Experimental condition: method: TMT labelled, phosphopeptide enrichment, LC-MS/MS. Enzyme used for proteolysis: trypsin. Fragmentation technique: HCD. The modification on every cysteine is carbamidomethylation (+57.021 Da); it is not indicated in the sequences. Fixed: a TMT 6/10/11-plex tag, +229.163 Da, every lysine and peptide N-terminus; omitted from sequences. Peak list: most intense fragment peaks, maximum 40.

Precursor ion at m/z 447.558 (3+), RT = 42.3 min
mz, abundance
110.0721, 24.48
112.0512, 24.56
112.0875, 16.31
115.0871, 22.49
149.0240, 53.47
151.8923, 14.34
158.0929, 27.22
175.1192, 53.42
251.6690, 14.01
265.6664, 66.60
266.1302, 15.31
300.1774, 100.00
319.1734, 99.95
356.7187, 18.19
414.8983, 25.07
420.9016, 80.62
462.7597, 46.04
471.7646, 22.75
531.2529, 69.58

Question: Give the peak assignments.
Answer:
112.09 imm R-NH3
158.09 y1-NH3
175.12 y1
265.67 b3++
266.13 y5++
300.18 b4-H3PO4++
319.17 y3
356.72 b5-H3PO4++
414.90 prec-H3PO4+++
462.76 b7-H3PO4++
531.25 y5

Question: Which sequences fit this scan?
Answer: GSRS[+79.9663]LPDSGR 0.95; or GS[+79.9663]RSLPDSGR 0.05
Too few site-determining ions to place the modification firmly.

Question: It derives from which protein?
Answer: Disks large-associated protein 3 (Dlgap3, Q6PFD5), residues 776 to 785.

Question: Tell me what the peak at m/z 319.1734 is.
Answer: At m/z 319.1734: y3, corresponding to the last 3 residues (SGR), charge 1+.

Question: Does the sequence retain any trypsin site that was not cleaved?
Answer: 1 (after R3).